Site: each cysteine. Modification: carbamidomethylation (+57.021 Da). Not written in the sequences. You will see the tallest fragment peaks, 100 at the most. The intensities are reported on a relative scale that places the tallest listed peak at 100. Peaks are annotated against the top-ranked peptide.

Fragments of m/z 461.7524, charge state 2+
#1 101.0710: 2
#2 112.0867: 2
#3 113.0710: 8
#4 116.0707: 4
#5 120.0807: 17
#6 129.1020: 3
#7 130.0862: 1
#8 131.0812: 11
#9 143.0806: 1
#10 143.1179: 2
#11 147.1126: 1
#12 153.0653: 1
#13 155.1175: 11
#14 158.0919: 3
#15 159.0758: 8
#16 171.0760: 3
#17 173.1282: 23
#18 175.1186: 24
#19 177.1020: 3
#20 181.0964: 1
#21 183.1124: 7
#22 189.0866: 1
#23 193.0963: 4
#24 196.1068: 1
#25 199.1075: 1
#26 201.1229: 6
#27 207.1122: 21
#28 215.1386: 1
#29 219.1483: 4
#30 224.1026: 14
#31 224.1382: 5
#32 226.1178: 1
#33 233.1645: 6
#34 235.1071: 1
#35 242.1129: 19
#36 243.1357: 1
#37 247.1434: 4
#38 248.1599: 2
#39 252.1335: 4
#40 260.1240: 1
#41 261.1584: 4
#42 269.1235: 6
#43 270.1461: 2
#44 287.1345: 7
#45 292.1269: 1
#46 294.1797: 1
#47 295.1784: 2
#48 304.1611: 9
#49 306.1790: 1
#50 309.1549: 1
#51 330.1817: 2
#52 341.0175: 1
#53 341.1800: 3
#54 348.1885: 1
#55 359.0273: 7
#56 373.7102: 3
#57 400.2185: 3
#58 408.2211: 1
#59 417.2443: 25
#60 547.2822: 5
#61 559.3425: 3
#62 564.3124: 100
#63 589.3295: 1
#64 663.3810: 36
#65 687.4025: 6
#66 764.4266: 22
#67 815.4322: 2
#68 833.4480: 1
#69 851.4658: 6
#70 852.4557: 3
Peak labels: 175.1186: y1 +R, 304.1611: y2 +E, 417.2443: y3 +I, 564.3124: y4 +F, 663.3810: y5 +V, 764.4266: y6 +T, 851.4658: y7 +S, 159.0758: b2 +AS, 260.1240: b3 +T, 158.0919: y1-NH3, 287.1345: y2-NH3, 400.2185: y3-NH3, 547.2822: y4-NH3, 373.7102: y6-H2O++, 833.4480: y7-H2O, 242.1129: b3-H2O, 341.1800: b4-H2O, 131.0812: a2, 171.0760: internal ST-H2O, 173.1282: internal TV-CO, 183.1124: internal TV-H2O, 189.0866: internal ST, 201.1229: internal TV, 215.1386: internal IE-CO, 219.1483: internal VF-CO, 233.1645: internal FI-CO, 243.1357: internal IE, 247.1434: internal VF, 261.1584: internal FI, 330.1817: internal TVF-H2O, 348.1885: internal TVF, 112.0867: imm R-NH3, 120.0807: imm F
Ranked matches:
* ASTVFIER, probability 99%
Monoisotopic mass: 921.4920 Da | Precursor mass error: -1.9 ppm | Matched intensity: 74% | Cleavages seen: 7 of 7 | Source protein: Glutamine--tRNA ligase (Qars1, Q8BML9) | Taxon: Mus musculus | Measured neutral mass: 921.490 Da | Order taken from the database: none

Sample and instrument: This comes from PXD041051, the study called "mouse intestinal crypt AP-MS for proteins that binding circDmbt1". Sample: Mus musculus. Recorded for this sample: material: intestinal crypt protein extract; treatment: circDmbt1 RNA probe pull-down; extract: biotin RNA probe pull-down eluate. The digestion used trypsin. Instrument and fragmentation method: Q Exactive, HCD.